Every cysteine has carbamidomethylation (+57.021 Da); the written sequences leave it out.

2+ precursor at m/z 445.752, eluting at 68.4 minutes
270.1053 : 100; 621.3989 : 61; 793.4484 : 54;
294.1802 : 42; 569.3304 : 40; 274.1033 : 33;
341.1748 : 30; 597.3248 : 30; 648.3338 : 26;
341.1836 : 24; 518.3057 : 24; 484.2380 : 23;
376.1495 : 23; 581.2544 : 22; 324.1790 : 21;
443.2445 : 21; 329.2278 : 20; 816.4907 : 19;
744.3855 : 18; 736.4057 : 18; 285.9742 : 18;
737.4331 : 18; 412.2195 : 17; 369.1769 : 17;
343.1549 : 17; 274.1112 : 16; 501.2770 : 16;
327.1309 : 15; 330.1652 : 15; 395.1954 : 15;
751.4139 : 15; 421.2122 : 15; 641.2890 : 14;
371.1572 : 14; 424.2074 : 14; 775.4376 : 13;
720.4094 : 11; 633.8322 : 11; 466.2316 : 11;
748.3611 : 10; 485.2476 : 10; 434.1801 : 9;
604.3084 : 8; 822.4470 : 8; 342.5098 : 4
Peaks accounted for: y2 +FK 294.1802 | y5 +TLI 621.3989 | y7 +GD 793.4484 | b3 +PGD 270.1053 | b4 +T 371.1572 | b5 +L 484.2380 | b6 +I 597.3248 | b7 +F 744.3855 | y7-H2O 775.4376 | b5-H2O 466.2316 | a6 569.3304 | internal-GDT 274.1033 | internal-DTL 330.1652
Likeliest peptide: PGDTLIFK
Assignment confidence: secure
Intensity explained: 46% | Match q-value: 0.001 | From protein: Multifunctional fusion protein (fabZ, A0A1M5SPV4) | Organism: Flavobacterium johnsoniae | Observed mass: 889.489 Da | Specificity: one end was not made by the enzyme | Order not fixed by the main ion series: G2-D3

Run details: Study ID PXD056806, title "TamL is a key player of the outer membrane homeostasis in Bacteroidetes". In terms of species, the sample is from Flavobacterium johnsoniae. Sample details: medium: CYE medium. Enzyme: trypsin. MS instrument: timsTOF Pro.